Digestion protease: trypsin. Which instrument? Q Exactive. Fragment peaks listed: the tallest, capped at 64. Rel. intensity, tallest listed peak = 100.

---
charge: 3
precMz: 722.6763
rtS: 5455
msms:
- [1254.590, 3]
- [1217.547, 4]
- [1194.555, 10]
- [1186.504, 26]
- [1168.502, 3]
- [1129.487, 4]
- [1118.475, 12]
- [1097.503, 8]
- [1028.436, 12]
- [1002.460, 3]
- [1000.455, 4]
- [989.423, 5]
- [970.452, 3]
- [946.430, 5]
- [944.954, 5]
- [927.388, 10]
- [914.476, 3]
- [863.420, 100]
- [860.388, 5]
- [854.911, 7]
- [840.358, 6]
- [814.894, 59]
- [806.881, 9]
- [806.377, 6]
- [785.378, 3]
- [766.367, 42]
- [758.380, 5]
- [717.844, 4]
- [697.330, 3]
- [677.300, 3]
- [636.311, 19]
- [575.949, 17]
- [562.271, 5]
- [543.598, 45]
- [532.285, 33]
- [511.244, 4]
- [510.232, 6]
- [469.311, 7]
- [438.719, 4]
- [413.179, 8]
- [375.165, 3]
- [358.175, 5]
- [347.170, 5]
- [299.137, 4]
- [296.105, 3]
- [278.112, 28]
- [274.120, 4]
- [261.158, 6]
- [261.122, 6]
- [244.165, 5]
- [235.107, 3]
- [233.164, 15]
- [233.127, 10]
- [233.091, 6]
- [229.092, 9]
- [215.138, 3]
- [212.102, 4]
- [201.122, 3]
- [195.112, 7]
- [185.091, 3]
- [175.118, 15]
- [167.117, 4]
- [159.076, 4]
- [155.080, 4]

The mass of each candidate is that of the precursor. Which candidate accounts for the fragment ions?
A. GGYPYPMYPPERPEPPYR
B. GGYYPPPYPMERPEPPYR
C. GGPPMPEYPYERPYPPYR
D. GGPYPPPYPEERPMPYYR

Candidate B, GGYYPPPYPMERPEPPYR.

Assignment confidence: 99%
Ion assignments:
  167.12 internal-PP-CO
  175.12 y1+
  195.11 internal-PP
  233.13 internal-YP-CO
  261.12 internal-YP
  278.11 b3+
  358.18 internal-YPP
  532.29 y4+
  636.31 y10++
  717.84 y11++
  758.38 y6+
  766.37 y12++
  806.38 y13-NH3++
  806.88 y13-NH3++ iso1
  814.89 y13++
  854.91 y14-NH3++
  863.42 y14++
  914.48 y7+
  944.95 y15++
  1254.59 y10-NH3+